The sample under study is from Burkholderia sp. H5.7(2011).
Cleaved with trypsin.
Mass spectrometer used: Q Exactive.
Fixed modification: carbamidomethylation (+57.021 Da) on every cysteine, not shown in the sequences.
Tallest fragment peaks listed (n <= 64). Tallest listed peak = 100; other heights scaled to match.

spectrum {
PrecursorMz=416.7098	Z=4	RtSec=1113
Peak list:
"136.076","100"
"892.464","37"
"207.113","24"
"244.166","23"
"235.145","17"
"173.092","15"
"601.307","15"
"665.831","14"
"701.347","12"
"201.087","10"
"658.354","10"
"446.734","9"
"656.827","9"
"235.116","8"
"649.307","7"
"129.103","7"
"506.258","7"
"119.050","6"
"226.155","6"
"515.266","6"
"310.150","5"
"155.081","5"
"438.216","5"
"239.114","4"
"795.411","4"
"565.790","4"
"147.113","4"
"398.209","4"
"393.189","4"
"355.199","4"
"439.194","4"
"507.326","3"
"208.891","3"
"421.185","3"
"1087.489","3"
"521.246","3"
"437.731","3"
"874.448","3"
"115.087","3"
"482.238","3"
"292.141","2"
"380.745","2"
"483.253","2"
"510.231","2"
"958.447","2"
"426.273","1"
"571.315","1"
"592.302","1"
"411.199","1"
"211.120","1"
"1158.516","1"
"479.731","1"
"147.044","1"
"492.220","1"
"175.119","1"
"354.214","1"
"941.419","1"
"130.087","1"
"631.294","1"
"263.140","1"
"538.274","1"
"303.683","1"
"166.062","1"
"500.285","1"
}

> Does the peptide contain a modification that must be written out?
No modifications to list.

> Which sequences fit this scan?
VYAEATHPHSAQQPK [very high]

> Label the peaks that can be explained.
  129.103 y1-H2O+
  130.087 y1-NH3+
  136.076 imm Y
  147.113 y1+
  155.081 int. AT-H2O
  173.092 int. AT
  201.087 int. AE
  211.120 int. TH-CO
  226.155 y2-H2O+
  235.145 a2+
  239.114 int. TH
  244.166 y2+
  263.140 b2+
  292.141 int. ATH-H2O
  310.150 int. ATH
  354.214 y3-H2O+
  355.199 y3-NH3+
  393.189 int. PHSA
  398.209 y7++
  437.731 y8-H2O++
  439.194 int. EATH
  446.734 y8++
  483.253 y4-NH3+
  500.285 y4+
  506.258 y9-H2O++
  515.266 y9++
  521.246 int. PHSAQ
  565.790 y10++
  571.315 y5+
  592.302 y11-H2O++
  601.307 y11++
  649.307 int. PHSAQQ
  656.827 y12-H2O++
  658.354 y6+
  665.831 y12++
  701.347 y13++
  795.411 y7+
  874.448 y8-H2O+
  892.464 y8+

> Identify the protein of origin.
Large ribosomal subunit protein uL13 (rplM, A0AAE8T5N5, Burkholderia cepacia), residues 158 to 172 (shared; other genes: 1).